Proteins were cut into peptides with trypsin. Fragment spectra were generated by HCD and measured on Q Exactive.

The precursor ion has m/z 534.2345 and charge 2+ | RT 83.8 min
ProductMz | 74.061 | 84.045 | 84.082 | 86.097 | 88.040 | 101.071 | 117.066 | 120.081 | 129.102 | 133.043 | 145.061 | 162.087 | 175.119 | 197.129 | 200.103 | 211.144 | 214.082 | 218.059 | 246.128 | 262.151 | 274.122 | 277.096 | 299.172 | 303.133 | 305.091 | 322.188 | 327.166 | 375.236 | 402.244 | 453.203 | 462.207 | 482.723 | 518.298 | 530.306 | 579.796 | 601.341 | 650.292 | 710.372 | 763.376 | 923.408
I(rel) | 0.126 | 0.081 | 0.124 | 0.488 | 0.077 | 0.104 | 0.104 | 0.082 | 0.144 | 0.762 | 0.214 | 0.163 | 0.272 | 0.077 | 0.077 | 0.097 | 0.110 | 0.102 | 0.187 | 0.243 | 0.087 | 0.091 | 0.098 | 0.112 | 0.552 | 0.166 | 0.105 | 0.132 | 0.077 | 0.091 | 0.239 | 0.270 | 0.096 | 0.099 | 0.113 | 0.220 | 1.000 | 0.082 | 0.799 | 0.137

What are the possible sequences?
SGC(+57.02)LDC(+57.02)LSR
Conf.: confident

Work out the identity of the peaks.
86.097	immonium L/I
88.040	immonium D
117.066	a2
133.043	immonium C(cam)
145.061	b2
175.119	y1
218.059	internal GC(+57.02)
246.128	internal C(+57.02)L-28
262.151	y2
274.122	internal C(+57.02)L
277.096	a3
305.091	b3
375.236	y3
453.203	y7-18^2
462.207	y7^2
650.292	y5
763.376	y6
923.408	y7